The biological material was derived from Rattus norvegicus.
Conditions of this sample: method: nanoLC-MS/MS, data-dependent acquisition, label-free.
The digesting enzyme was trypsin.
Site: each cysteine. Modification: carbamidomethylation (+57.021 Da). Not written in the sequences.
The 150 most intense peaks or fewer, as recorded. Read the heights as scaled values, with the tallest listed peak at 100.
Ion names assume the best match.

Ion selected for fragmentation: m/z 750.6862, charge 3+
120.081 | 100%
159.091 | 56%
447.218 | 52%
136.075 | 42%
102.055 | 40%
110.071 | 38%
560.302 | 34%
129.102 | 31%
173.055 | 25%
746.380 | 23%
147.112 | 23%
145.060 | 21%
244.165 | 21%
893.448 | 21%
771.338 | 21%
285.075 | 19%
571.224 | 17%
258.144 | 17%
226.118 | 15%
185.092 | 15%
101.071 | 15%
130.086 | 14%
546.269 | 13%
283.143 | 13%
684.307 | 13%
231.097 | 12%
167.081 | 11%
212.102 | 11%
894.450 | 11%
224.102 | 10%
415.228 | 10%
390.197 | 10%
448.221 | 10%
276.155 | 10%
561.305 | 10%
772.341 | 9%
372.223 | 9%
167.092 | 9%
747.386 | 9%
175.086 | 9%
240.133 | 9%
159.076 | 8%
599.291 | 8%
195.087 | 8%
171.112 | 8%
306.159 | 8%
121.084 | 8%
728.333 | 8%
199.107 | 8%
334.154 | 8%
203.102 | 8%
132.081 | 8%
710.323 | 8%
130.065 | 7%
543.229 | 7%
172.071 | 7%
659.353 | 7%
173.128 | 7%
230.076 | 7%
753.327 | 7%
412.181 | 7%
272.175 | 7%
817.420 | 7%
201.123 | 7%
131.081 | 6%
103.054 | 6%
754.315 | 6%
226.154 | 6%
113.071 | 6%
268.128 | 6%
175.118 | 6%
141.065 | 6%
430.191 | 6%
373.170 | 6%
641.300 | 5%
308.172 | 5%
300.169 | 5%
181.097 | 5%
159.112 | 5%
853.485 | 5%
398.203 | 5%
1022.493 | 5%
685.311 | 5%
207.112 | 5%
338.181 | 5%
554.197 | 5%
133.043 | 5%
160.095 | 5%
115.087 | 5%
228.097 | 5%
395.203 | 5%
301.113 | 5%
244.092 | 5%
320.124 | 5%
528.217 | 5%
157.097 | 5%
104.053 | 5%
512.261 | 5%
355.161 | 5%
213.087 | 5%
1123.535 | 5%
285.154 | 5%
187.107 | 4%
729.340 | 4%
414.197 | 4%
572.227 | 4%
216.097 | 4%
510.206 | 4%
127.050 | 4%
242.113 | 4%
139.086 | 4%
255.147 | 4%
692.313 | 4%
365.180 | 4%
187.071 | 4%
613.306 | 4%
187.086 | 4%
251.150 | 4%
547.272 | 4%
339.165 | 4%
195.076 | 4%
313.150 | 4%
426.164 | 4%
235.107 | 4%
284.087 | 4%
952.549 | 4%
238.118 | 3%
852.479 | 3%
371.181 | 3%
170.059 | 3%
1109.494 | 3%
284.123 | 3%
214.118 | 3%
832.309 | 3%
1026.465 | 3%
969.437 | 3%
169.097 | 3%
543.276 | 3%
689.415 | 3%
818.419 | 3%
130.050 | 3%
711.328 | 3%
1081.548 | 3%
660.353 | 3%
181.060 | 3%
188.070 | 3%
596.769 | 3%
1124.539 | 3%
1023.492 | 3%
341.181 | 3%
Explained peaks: 147.112 (y1 +K), 276.155 (y2 +E), 390.197 (y3 +N), 447.218 (y4 +G), 560.302 (y5 +L), 746.380 (y6 +W), 893.448 (y7 +F), 1022.493 (y8 +E), 1123.535 (y9 +T), 641.300 (y11++ +GT), 173.055 (b1 +(carb)-E), 230.076 (b2 +G), 571.224 (b5 +FGH), 684.307 (b6 +L), 771.338 (b7 +S), 969.437 (b9 +PT), 1026.465 (b10 +G), 129.102 (y1-H2O), 130.086 (y1-NH3), 258.144 (y2-H2O), 373.170 (y3-NH3), 430.191 (y4-NH3), 543.276 (y5-NH3), 365.180 (y6-NH3++), 753.327 (b7-H2O), 1109.494 (b11-H2O), 145.060 (a1), 543.229 (a5), 131.081 (int(TG-CO)), 141.065 (int(TG-H2O)), 157.097 (int(SP-CO)), 159.076 (int(TG)), 167.081 (int(SP-H2O)), 167.092 (int(GH-CO)), 171.112 (int(LG)), 172.071 (int(GN)), 173.128 (int(LS-CO)), 181.097 (int(PT-H2O)), 185.092 (int(SP)), 195.087 (int(GH)), 199.107 (int(PT)), 201.123 (int(LS)), 203.102 (int(TT)), 213.087 (int(TE-H2O)), 216.097 (int(NE-CO)), 231.097 (int(TE)), 244.092 (int(NE)), 251.150 (int(HL)), 272.175 (int(WL-CO)), 285.154 (int(LGN)), 300.169 (int(WL)), 301.113 (int(GNE)), 306.159 (int(FW-CO)), 308.172 (int(GHL)), 334.154 (int(FW)), 338.181 (int(HLS)), 395.203 (int(GHLS)), 414.197 (int(LGNE)), 102.055 (E immonium), 110.071 (H immonium), 120.081 (F immonium), 159.091 (W immonium), 121.084 (F immonium iso1), 160.095 (W immonium iso1), 448.221 (y4 iso1), 561.305 (y5 iso1), 572.227 (b5 iso1), 685.311 (b6 iso1), 747.386 (y6 iso1), 772.341 (b7 iso1), 894.450 (y7 iso1), 1023.492 (y8 iso1), 1124.539 (y9 iso1)
Proposed peptides: {"(carb)-EGFGHLSPTGTTEFWLGNEK": "90%"}
Molecular formula: C101H144N26O33 | Precursor mass error: -1.0 ppm | Matched intensity: 65% | Backbone bonds with an ion: 16 of 19 | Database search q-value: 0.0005 | Residues whose order the peaks leave open: F3-H5, P8-T9